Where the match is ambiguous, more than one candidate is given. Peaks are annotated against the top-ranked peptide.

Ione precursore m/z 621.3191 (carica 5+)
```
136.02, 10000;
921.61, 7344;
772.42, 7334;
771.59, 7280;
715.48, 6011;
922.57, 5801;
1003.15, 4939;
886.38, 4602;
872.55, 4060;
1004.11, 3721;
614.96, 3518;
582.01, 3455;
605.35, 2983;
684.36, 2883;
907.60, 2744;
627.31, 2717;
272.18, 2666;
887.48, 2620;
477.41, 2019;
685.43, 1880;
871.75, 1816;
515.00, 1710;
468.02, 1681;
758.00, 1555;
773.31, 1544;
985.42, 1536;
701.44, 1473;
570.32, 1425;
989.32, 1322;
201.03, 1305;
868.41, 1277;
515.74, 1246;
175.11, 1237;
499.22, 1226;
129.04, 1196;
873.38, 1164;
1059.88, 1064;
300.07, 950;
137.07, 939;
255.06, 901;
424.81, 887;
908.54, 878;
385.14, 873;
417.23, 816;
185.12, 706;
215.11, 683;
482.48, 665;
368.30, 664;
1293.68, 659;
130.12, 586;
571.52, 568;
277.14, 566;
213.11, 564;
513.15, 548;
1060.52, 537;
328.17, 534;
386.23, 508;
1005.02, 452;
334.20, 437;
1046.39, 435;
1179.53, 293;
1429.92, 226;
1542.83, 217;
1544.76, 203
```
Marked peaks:
175.11: y1 +R
272.18: y2 +P
385.14: y3 +L
499.22: y4 +N
570.32: y5 +A
627.31: y6 +G
684.36: y7 +G
886.38: y9 +DS
985.42: y10 +V
989.32: y27^3
424.81: b7^2
715.48: b12^2
1542.83: b13 +L
871.75: b15^2 +PC
582.01: b15^3
921.61: b16^2 +V
614.96: b16^3
1003.15: b17^2 +Y
1059.88: b18^2 +L
255.06: y2-NH3
868.41: y9-H2O
1293.68: b24-H2O^2
136.02: imm Y
887.48: y9 13C
Proposed sequence: HLRAQEIAMQNHLPCVYLVDSGGANLPR (0.99)
Modifications: none; Error: -1.9 ppm; Matched intensity: 51%; Cleavages seen: 16 of 27; Precursor neutral mass: 3101.559 Da

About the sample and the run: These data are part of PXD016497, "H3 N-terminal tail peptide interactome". Material from Xenopus laevis was analysed. Experimental condition: material: egg extract; extract: biotinylated H3.3 N-terminal tail peptide pull-down, streptavidin beads. Digested with trypsin. Data were collected with HCD fragmentation on Orbitrap Fusion. Expect fragment mass errors of up to 0.5 m/z.